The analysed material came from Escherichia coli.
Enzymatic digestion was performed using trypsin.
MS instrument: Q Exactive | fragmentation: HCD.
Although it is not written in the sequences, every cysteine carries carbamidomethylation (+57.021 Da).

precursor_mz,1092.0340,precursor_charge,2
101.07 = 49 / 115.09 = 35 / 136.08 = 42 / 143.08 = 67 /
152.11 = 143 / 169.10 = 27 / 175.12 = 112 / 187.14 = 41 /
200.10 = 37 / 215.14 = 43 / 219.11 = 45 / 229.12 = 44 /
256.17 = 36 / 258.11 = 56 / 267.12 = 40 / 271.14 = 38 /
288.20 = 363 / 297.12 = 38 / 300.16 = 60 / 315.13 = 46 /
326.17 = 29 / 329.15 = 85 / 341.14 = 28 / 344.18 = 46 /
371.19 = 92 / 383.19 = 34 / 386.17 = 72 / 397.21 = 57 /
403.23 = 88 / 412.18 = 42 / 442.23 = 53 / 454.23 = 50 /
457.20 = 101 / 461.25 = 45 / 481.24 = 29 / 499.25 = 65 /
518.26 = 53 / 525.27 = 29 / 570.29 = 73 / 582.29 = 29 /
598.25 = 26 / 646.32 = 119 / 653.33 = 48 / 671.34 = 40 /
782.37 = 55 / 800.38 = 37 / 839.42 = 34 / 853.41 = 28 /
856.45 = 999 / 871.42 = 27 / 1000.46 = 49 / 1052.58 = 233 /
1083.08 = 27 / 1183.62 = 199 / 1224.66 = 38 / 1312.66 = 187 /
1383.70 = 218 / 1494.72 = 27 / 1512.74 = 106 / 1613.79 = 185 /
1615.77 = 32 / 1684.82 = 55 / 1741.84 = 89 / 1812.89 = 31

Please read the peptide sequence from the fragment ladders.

The uncharged mass of the precursor at m/z 1092.0340 (2+) is 2182.053 Da.

The y ladder begins at 19.018 (water plus a proton) and is read from the C-terminus:
y1 175.12: +156.10 = R
y2 288.20: +113.08 = L/I
y3 403.23: +115.03 = D
y4 518.26: +115.03 = D
y5 646.32: +128.06 = Q
y7 856.45: +210.13 = perhaps L/I + P (order unknown)
y(n) 1052.58: +196.13 = perhaps P + V (order unknown)
y(n) 1183.62: +131.04 = M
y(n) 1312.66: +129.04 = E
y(n) 1383.70: +71.04 = A
y(n) 1512.74: +129.04 = E
y(n) 1613.79: +101.05 = T
y(n) 1684.82: +71.03 = A
y(n) 1741.84: +57.02 = G
y(n) 1812.89: +71.05 = A
From the final y ion to the full peptide (MH+): 370.17 = a stretch of undetermined residues

Stepping through the b ions from the N-terminus, beginning from a proton (1.007):
b2 143.08: +142.07 = tentatively A + A
b3 256.17: +113.09 = L/I
b4 371.19: +115.02 = D
b5 442.23: +71.04 = A
b6 499.25: +57.02 = G
b7 570.29: +71.04 = A
b8 671.34: +101.05 = T
b9 800.38: +129.04 = E
b10 871.42: +71.04 = A
b11 1000.46: +129.04 = E

So far the sequence reads [142.07 Da]LDAGATEAEM[196.13 Da][210.13 Da]QDDLR, with masses in place of the unread parts. Any L could be I.

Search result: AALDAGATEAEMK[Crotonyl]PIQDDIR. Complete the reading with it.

- AA: calculated 142.074, observed 142.07
- K[Crotonyl]: calculated 196.121, observed 196.13
- PI: calculated 210.137, observed 210.13
Its calculated mass is 2182.058 Da, and the precursor gives 2182.053.

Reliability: near certain, 99%
Peak labels:
- 101.07: imm Q
- 115.09: a2
- 143.08: b2
- 175.12: y1
- 200.10: internal AGA
- 229.12: internal LD
- 256.17: b3
- 288.20: y2
- 300.16: internal ALD
- 315.13: internal DAGA
- 371.19: b4
- 403.23: y3
- 442.23: b5
- 454.23: internal PIQD
- 481.24: b6-H2O
- 499.25: b6
- 518.26: y4
- 570.29: b7
- 646.32: y5
- 653.33: b8-H2O
- 671.34: b8
- 782.37: b9-H2O
- 800.38: b9
- 839.42: y7-NH3
- 853.41: b10-H2O
- 856.45: y7
- 871.42: b10
- 1000.46: b11
- 1052.58: y8
- 1183.62: y9
- 1312.66: y10
- 1383.70: y11
- 1494.72: y12-H2O
- 1512.74: y12
- 1613.79: y13
- 1684.82: y14
- 1741.84: y15
- 1812.89: y16